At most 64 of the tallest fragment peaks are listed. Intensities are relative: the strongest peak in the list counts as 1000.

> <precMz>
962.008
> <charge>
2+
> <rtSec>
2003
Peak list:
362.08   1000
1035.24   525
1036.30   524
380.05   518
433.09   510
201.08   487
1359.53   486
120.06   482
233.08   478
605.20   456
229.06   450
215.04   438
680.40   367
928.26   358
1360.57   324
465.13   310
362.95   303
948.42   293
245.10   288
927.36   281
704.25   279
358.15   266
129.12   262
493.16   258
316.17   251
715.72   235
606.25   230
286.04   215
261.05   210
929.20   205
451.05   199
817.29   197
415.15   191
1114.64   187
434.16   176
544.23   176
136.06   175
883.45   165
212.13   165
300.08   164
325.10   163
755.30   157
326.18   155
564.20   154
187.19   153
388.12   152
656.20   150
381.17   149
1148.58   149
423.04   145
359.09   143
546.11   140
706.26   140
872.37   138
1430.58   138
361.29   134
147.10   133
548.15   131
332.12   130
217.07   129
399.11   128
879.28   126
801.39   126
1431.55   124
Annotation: 147.10 = y(1) +K | 548.15 = y(6) | 605.20 = y(7) +G | 704.25 = y(8) +V | 817.29 = y(9) +I | 948.42 = y(10) +M | 1148.58 = y(12) +LS | 1359.53 = y(14) +PN | 680.40 = y(14)++ | 1430.58 = y(15) +A | 715.72 = y(15)++ | 233.08 = b(2) +MT | 380.05 = b(3) +F | 493.16 = b(4) +I | 564.20 = b(5) +A | 215.04 = b(2)-H2O | 362.08 = b(3)-H2O | 546.11 = b(5)-H2O | 465.13 = a(4) | 120.06 = immonium F | 362.95 = b(3)-H2O 13C | 381.17 = b(3) 13C | 606.25 = y(7) 13C | 1360.57 = y(14) 13C | 1431.55 = y(15) 13C
Top candidate: MTFIAPNLSMIVGASTAAK - secure
PTMs: none
Chemical formula: C85H143N21O25S2
Bond coverage: 11 of 18
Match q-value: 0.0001
Source protein: U4/U6 small nuclear ribonucleoprotein Prp31 (Prp31, Q9VUM1)
Residues: 220-238
Neutral mass: 1922.001 Da
Residues whose order the peaks leave open: M1-T2, P6-N7, L8-S9, A14-A18

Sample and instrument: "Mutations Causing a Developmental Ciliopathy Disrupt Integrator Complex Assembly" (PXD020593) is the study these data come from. Species in the dataset: Drosophila melanogaster and Homo sapiens. Experimental condition: strain: S2. Cleaved with trypsin. Instrument | Orbitrap Fusion. Fragment m/z values are accurate only to about 0.5.